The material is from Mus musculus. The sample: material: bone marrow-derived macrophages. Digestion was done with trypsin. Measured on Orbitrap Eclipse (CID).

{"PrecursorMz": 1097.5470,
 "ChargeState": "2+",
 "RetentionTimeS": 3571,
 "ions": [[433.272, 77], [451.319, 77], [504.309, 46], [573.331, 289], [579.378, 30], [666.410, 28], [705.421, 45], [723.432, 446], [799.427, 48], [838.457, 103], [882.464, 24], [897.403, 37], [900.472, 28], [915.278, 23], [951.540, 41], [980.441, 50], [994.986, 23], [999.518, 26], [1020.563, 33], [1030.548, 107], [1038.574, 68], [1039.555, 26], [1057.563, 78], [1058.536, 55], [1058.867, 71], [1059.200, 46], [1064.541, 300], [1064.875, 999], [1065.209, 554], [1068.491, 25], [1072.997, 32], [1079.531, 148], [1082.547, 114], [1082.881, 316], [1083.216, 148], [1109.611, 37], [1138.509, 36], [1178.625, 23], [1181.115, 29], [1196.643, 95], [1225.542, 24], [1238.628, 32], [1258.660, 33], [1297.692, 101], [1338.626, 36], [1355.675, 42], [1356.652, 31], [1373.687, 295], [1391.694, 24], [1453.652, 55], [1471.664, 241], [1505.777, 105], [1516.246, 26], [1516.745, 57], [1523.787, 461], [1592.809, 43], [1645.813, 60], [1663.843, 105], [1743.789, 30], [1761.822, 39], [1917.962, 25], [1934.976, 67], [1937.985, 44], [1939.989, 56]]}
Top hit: (tmtpro)-QAS(ph)PETSASLDGSQK(tmtpro)
Confidence: 0.99
Mods: a TMTpro tag on the N-terminus, phosphorylation on S3 and a TMTpro tag on K15 | Calculated mass: 2193.0812 Da | Mass error: -0.8 ppm | Explained intensity: 48% | Bond coverage: 13 of 14 | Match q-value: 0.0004 | Protein's organism: Mus musculus
Matched peaks:
mz,ion
1523.787,y12
723.432,y4
1373.687,b11-H3PO4
573.331,b3-H3PO4
1471.664,b11
1663.843,y14-H3PO4
1505.777,y12-H2O
838.457,y5
1297.692,y10
1196.643,y9
433.272,b1
451.319,y1
1038.574,y7
1058.536,b8-H3PO4
1453.652,b11-H2O
980.441,b6-H2O
799.427,b5-H3PO4
504.309,b2
705.421,y4-H2O
1592.809,y13-H3PO4
951.540,y6
1761.822,y14
897.403,b5
1109.611,y8
1138.509,b8-H2O
1338.626,b10-H2O
1020.563,y7-H2O
1258.660,b10-H3PO4
579.378,y2
1743.789,b14
900.472,b6-H3PO4
666.410,y3
1225.542,b9-H2O
1178.625,y9-H2O